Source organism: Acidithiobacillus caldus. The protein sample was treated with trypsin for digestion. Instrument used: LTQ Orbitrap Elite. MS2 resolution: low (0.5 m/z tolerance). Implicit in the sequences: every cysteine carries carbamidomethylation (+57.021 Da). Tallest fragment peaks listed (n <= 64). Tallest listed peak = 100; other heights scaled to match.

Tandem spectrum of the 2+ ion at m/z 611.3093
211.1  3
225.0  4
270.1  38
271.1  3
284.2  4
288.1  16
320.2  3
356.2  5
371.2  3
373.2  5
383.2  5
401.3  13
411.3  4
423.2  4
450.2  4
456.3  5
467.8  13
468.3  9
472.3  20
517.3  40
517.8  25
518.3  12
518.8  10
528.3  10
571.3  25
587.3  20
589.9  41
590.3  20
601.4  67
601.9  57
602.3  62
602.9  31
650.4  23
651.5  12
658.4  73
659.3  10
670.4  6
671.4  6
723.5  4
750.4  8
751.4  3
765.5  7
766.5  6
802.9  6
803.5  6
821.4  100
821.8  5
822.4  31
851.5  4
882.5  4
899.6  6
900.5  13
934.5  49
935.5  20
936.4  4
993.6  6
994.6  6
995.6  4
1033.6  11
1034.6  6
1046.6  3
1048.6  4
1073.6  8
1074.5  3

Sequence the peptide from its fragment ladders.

The 2+ precursor at m/z 611.3093 corresponds to a neutral mass of 1220.604 Da.

For the y series, read from the C-terminus and start from water plus a proton (19.018):
y2 284.2: +265.2 = a gap that fits H + K/Q (order open)
y3 371.2: +87.0 = S
y4 472.3: +101.1 = T
y5 587.3: +115.0 = D
y6 658.4: +71.1 = A
y7 821.4: +163.0 = Y
y8 934.5: +113.1 = L/I
y9 1033.6: +99.1 = V
The last y ion falls 188.0 short of MH+, which corresponds to a gap that fits G + M, or S + T (order open)

We read the b series from the N-terminus, starting from a proton (1.007):
b ion 288.1: +287.1 = a gap that fits M + R, or T + W (order open)
b ion 401.3: +113.2 = L/I
b ion 750.4: +349.1 = a gap that fits W + Y (order open)
b ion 851.5: +101.1 = T
What is left from the last b ion to MH+ less water: 352.1 = an open gap

Putting the steps together: <gap 188.0>VLYADTS<gap 265.2>. This is not a full sequence. Mass does not tell L from I, so L stands for either.

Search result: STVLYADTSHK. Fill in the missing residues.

188.0: ST, 188.080 by calculation
265.2: HK, 265.154 by calculation
Calculated mass 1220.604 Da; observed 1220.604 Da.

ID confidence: confident
Assigned peaks: 270.1: b3-H2O, 284.2: y2, 288.1: b3, 371.2: y3, 373.2: a4, 383.2: b4-H2O, 401.3: b4, 411.3: y7^2, 467.8: y8^2, 472.3: y4, 517.3: y9^2, 587.3: y5, 601.9: parent-H2O^2, 658.4: y6, 659.3: y6 13C, 750.4: b7, 751.4: b7 13C, 803.5: y7-H2O, 821.4: y7, 851.5: b8, 934.5: y8, 935.5: y8 13C, 1033.6: y9, 1034.6: y9 13C